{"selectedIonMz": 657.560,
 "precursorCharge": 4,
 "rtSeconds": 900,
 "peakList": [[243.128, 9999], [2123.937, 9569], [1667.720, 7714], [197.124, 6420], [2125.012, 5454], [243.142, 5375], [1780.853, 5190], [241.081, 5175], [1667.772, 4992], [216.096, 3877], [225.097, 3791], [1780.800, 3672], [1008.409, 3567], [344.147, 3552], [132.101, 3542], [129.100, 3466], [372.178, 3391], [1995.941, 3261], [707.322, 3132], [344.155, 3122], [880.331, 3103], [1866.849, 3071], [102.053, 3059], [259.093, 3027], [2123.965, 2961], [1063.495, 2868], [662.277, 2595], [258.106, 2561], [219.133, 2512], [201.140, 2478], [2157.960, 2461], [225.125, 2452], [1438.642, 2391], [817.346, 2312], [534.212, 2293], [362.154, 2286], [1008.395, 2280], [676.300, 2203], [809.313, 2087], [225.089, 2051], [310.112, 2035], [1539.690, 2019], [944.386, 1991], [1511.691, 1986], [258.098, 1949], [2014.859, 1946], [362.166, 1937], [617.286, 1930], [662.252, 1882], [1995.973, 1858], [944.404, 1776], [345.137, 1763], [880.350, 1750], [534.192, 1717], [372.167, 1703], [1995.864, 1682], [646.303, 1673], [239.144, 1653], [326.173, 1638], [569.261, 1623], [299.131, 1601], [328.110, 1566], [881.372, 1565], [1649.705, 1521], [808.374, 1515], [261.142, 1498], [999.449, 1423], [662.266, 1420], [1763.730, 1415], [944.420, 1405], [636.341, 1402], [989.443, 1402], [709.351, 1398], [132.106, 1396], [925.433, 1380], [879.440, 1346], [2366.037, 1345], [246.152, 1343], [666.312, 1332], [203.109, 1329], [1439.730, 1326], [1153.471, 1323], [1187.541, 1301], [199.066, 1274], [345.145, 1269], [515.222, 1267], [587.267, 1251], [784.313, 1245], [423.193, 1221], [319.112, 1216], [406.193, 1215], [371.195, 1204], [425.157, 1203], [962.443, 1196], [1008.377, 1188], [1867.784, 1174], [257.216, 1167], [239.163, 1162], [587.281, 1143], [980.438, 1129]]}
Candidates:
1. SHHGDQM[+15.9949]AQKSQSTQISQELEEL, confident
Formula: C106H171N33O43S | Calculated mass: 2626.1929 Da | Matched intensity: 34% | Source protein: Low affinity immunoglobulin epsilon Fc receptor (FCER2, P06734) | Residues: 73-95 | Species: Homo sapiens
Fragment ions:
y2-H2O 243.128
b15 1667.720
b19 2125.012
b2 225.097
b16 1780.800
b3-H2O 344.147
y1 132.101
y3-H2O 372.178
b8 880.331
immonium E 102.053
b13 1438.642
b5 534.212
b3 362.154
b9 1008.395
b12^2 676.300
b7 809.313
internal-HGD 310.112
b14 1539.690
b9-CH4SO 944.404
internal-SQE 345.137
b18 1995.864
b15-H2O 1649.705
y2 261.142
b6 662.266
b16-NH3 1763.730
b18-H2O^2 989.443
b17-H2O^2 925.433
b3-H2O iso1 345.145
internal-QEL 371.195
b17 1867.784

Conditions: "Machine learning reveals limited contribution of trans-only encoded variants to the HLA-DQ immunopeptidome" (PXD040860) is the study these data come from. Source organism: Homo sapiens. Experimental condition: run type: fraction series; strain: IHW09060; material: HLA-homozygous B lymphoblastoid cells; medium: RPMI with 15% fetal bovine serum and sodium pyruvate; extract: HLA-DQ-bound peptides (SPVL3 antibody affinity eluate); fraction: RP-HPLC fraction 22. Peptides analyzed as is, no protease digest. Note that the instrument was TripleTOF 5600.